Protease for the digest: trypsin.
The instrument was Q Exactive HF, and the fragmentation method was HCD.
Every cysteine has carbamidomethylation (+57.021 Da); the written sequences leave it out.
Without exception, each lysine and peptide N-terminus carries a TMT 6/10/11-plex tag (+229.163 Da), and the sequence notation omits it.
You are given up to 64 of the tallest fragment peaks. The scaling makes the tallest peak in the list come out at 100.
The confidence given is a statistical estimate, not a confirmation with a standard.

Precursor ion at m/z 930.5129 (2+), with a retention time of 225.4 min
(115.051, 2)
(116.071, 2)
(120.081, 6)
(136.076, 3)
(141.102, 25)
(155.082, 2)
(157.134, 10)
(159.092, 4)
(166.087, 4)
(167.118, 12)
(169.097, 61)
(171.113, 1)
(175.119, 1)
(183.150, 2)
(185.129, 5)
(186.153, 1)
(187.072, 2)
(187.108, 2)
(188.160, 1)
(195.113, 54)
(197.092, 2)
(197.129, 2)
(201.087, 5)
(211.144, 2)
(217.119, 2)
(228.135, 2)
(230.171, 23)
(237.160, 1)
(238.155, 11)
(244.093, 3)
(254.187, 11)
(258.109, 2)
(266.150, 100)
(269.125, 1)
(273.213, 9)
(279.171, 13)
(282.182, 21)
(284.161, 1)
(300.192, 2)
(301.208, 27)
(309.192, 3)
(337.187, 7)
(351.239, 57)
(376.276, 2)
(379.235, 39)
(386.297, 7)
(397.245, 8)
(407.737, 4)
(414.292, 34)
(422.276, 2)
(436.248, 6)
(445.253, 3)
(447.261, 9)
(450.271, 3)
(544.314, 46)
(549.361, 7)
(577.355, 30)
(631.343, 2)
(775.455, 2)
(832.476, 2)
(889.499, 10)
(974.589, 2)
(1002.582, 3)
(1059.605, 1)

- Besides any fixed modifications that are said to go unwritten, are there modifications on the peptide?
  No reportable modification.

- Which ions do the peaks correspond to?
  immonium F (120.081); immonium Y (136.076); y1 (166.087); internal GGL (228.135); tag ion (230.171); internal GGE (244.093); internal GEA (258.109); internal APP (266.150); a1 (273.213); y2 (279.171); internal PAI (282.182); b1 (301.208); internal APPA (337.187); internal PPAI (379.235); a2 (386.297); b2 (414.292); y4 (447.261); y5 (544.314); a3 (549.361); b3 (577.355); b5 (775.455); b6 (832.476); b7 (889.499); a8 (974.589); b8 (1002.582); b9 (1059.605)

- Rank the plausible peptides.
  ALYPTGGLGGEAPPAIF
ID confidence: secure, 99%

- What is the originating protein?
  Light harvesting protein (Lhcf31, R1F723), residues 196 to 212; it is shared, with other genes numbering 1.

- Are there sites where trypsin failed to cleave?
  Zero.

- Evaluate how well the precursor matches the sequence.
  m/z calculated: 930.5089. Resulting error: +4.3 ppm.